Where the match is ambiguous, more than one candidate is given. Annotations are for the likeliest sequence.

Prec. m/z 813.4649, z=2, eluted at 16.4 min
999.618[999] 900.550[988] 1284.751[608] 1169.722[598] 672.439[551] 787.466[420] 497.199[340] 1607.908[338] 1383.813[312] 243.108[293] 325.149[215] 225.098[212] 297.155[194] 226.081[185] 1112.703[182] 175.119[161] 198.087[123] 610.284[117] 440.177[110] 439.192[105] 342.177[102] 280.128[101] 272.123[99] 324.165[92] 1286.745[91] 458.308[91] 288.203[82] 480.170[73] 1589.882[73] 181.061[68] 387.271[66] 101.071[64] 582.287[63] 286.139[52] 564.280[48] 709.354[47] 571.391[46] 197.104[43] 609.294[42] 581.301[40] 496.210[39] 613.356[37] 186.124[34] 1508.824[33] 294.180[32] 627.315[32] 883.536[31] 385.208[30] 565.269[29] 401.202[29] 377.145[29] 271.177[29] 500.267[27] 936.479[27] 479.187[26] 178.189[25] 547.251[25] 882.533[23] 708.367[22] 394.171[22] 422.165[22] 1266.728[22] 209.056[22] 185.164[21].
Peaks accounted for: 101.071 a1; 175.119 y1; 225.098 b2-H2O; 226.081 b2-NH3; 243.108 b2; 271.177 y2-NH3; 272.123 internal VDG; 286.139 internal DGL; 288.203 y2; 324.165 b3-H2O; 325.149 b3-NH3; 342.177 b3; 385.208 internal VDGL; 387.271 y3; 401.202 internal DTLA; 439.192 b4-H2O; 440.177 b4-NH3; 458.308 y4; 496.210 b5-H2O; 497.199 b5-NH3; 571.391 y5; 609.294 b6-H2O; 610.284 b6-NH3; 627.315 b6; 672.439 y6; 708.367 b7-H2O; 709.354 b7-NH3; 787.466 y7; 882.533 y8-H2O; 900.550 y8; 936.479 b9-H2O; 999.618 y9; 1112.703 y10; 1169.722 y11; 1284.751 y12; 1383.813 y13
Proposed sequence: QNVDGLVLDTLAVIR (99%)
Modified residues: none | Calculated mass: 1624.9148 Da | Error: +0.3 ppm | Bonds covered: 13 of 14 | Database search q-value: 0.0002 | Order taken from the database: Q1-N2

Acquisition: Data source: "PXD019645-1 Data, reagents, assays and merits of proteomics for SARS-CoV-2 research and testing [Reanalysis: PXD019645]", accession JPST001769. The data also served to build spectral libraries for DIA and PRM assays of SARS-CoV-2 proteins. Protein digestion was performed with trypsin. MS/MS acquired on Orbitrap Fusion Lumos.